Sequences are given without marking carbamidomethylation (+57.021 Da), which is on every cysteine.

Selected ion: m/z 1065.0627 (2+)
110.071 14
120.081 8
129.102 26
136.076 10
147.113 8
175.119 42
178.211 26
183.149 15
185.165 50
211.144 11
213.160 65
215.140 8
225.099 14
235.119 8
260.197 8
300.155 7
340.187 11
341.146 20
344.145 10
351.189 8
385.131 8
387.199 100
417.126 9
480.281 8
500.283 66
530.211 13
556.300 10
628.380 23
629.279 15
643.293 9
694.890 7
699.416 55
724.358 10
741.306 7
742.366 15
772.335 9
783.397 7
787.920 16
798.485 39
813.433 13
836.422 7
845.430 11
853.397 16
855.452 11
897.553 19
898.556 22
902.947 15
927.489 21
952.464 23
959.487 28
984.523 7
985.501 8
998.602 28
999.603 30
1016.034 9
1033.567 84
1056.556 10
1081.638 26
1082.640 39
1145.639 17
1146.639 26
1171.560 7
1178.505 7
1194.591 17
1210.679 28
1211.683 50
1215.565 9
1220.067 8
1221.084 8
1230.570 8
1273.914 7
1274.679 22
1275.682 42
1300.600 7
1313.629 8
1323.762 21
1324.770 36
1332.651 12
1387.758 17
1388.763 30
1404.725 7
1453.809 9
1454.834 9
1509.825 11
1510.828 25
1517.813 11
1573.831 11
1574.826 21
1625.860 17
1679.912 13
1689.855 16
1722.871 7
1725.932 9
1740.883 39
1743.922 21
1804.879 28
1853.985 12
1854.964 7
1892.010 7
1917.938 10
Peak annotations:
y(1): 175.119
y(3): 387.199
y(4): 500.283
y(5): 628.380
y(6): 699.416
y(7): 798.485
y(8): 897.553
y(9): 998.602
y(10): 1145.639
y(11): 1274.679
y(12): 1387.758
y(14): 1573.831
b(2): 213.160
b(5): 556.300
b(7): 742.366
b(8): 855.452
y(10)-CH4SO: 1081.638
y(11)-CH4SO: 1210.679
y(12)-CH4SO: 1323.762
y(14)-CH4SO: 1509.825
y(15)-NH3^2: 836.422
b(7)-H2O: 724.358
b(12)-H2O: 1313.629
a(2): 185.165
parent-NH3^2: 1056.556
GEL internal: 300.155
IDD internal: 344.145
DDGE internal: 417.126
y(9) 13C: 999.603
Peptide: VLIDDGELEM[+15.9949]TVVAKLPDR
Chance of being right: 0.99
Mods: oxidation on M10
Formula: C92H157N23O32S
Precursor error: +1.1 ppm
Explained intensity: 40%
Cleavages seen: 13 of 18
Observed mass: 2128.111 Da

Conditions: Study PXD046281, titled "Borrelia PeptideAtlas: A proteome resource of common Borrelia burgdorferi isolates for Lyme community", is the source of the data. Taxon: Borreliella burgdorferi. Recorded for this sample: run type: fraction series; strain: B31-5A4; extract: total proteome, high pH reversed-phase fractionation; fraction: fraction 1.